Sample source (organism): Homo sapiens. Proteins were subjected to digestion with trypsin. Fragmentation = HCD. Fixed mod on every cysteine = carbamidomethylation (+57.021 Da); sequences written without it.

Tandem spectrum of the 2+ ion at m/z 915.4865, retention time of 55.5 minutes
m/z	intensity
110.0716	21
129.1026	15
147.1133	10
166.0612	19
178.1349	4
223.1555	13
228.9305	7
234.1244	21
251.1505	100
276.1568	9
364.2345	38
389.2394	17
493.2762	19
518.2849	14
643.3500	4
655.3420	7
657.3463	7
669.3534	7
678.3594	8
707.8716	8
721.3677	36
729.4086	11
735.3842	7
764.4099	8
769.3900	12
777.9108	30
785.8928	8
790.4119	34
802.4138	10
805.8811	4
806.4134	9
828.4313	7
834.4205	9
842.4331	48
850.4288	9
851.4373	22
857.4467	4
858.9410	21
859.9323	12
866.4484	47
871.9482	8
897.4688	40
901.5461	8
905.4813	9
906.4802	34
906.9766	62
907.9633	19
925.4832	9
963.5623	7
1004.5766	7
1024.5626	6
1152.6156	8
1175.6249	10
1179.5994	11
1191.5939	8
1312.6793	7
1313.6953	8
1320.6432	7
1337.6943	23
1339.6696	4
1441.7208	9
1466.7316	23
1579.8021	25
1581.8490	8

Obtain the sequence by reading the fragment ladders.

The precursor at m/z 915.4865, charge 2+, has a neutral mass of 1828.958 Da.

The y series is read from the C-terminus and starts from water plus a proton (19.018):
y1 147.1133: +128.0955 = K
y2 276.1568: +129.0435 = E
y3 389.2394: +113.0826 = L/I
y4 518.2849: +129.0455 = E
y5 655.3420: +137.0571 = H
y6 769.3900: +114.0480 = N
y7 925.4832: +156.0932 = R
y8 1024.5626: +99.0794 = V
y9 1152.6156: +128.0530 = Q
y11 1337.6943: +185.0787 = a gap (could be A + N, or G + Q, in either order)
y12 1466.7316: +129.0373 = E
y13 1579.8021: +113.0705 = L/I
Subtract the last y ion from the whole peptide (MH+): 250.16 = residues not identified by this step

Reading the b ions from the N-terminus, with a proton (1.007) as the start:
b2 251.1505: +250.1432 = a gap (could be H + L/I, in either order)
b3 364.2345: +113.0840 = L/I
b4 493.2762: +129.0417 = E
b6 678.3594: +185.0832 = a gap (could be A + N, or G + Q, in either order)
b7 806.4134: +128.0540 = Q
b8 905.4813: +99.0679 = V
b10 1175.6249: +270.1436 = a gap (could be N + R, in either order)
b11 1312.6793: +137.0544 = H
b12 1441.7208: +129.0415 = E
Final b -> MH+ less water: 370.23 = residues not identified by this step

What the steps support is <gap 250.1432>LE<gap 185.0832>QVRNHELEK; they leave the rest open. Any L could be I.

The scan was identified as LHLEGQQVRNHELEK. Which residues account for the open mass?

Gap 250.1432 -> LH (250.143)
Gap 185.0832 -> GQ (185.080)
Total: 1828.954 Da calculated, 1828.958 Da from the precursor.

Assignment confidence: 0.99
Peak assignments:
110.0716 immonium H
129.1026 y1-H2O
147.1133 y1
223.1555 a2
251.1505 b2
276.1568 y2
364.2345 b3
389.2394 y3
493.2762 b4
518.2849 y4
655.3420 y5
669.3534 y11++
678.3594 b6
721.3677 b12++
769.3900 y6
777.9108 b13++
790.4119 y13++
806.4134 b7
842.4331 b14++
850.4288 y14-NH3++
858.9410 y14++
905.4813 b8
906.4802 p-H2O++
906.9766 p-NH3++
925.4832 y7
1024.5626 y8
1152.6156 y9
1175.6249 b10
1312.6793 b11
1337.6943 y11
1441.7208 b12
1466.7316 y12
1579.8021 y13